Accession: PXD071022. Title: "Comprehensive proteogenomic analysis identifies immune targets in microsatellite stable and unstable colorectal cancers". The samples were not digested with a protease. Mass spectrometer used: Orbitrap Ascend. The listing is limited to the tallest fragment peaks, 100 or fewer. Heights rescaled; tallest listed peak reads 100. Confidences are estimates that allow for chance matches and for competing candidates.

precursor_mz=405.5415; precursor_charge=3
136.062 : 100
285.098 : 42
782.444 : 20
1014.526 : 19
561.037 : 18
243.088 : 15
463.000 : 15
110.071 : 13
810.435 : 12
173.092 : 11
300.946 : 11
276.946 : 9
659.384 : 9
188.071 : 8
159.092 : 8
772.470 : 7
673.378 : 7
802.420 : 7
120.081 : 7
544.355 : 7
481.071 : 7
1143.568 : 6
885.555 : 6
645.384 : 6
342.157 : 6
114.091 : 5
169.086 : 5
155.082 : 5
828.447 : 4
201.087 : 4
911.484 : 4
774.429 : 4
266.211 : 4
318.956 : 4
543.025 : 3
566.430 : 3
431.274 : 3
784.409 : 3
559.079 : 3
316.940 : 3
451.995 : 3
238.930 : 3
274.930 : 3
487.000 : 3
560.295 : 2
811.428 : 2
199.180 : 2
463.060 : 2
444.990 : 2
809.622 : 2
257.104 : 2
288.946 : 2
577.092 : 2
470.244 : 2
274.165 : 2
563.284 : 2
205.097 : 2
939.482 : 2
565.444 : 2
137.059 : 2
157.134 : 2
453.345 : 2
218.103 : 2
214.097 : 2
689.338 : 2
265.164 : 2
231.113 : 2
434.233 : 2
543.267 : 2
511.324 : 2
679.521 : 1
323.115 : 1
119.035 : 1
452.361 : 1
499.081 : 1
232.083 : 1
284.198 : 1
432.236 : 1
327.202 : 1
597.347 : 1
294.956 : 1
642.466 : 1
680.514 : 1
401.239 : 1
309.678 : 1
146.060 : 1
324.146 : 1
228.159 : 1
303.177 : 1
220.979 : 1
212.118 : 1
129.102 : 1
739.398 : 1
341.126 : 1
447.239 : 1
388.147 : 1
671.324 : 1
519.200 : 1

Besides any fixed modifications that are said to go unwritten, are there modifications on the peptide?
Nope.

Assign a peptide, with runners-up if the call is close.
AEFQRQLHW
Estimated probability: 0.99
Other candidates: none

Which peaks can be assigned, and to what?
1014.526 = y7, 110.071 = immonium H, 173.092 = a2, 159.092 = immonium W, 120.081 = immonium F, 1143.568 = y8, 342.157 = y2, 201.087 = b2, 563.284 = y8-H2O^2+, 205.097 = y1, 434.233 = y6^2+, 324.146 = y2-H2O, 739.398 = y5

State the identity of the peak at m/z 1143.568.
Peak m/z 1143.568 -> y8: the last 8 residues (EFQRQLHW), charge 1+.

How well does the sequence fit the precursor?
Calculated m/z 405.5404 implies an error of +2.8 ppm.